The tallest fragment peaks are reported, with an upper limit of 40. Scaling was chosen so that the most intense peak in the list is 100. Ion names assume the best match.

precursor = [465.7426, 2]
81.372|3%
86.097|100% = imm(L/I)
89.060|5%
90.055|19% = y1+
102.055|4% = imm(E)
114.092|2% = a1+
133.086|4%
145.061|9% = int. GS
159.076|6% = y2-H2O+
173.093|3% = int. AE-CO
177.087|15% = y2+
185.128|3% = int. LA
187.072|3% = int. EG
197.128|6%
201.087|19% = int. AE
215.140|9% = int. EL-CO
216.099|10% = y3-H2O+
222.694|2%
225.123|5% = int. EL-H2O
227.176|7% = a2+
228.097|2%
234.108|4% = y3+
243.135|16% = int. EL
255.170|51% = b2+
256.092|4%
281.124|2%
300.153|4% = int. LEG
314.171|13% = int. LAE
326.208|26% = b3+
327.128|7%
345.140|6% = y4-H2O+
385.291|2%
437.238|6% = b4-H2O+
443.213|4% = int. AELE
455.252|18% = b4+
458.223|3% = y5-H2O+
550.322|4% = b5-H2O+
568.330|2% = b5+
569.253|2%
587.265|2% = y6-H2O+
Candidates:
- [Formyl]-ILAELEGSA 85%
Modified residues: formylation on the N-terminus; Formula: C40H67N9O16; Theoretical neutral mass: 929.4706 Da; Precursor mass error: +0.1 ppm; Matched intensity: 91%; Bonds covered: 7 of 8; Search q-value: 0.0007; Organism: Sordaria macrospora; Neutral mass: 929.471 Da; Order taken from the database: I1-L2

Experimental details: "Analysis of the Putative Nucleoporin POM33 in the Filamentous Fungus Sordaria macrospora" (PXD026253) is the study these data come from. Sample: Sordaria macrospora. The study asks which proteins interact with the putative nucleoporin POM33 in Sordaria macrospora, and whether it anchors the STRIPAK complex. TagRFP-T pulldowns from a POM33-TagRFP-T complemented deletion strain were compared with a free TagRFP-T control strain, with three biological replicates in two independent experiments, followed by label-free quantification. Conditions of this sample: material: mycelium; medium: biomalt maize medium (BMM), liquid; time: 3 days growth; extract: anti-TagRFP-T pulldown, in-gel tryptic digest. The protease used was trypsin. MS used: Q Exactive HF. These are deconvoluted peaks, so an ion of higher charge, the precursor included, can appear at its 1+ m/z.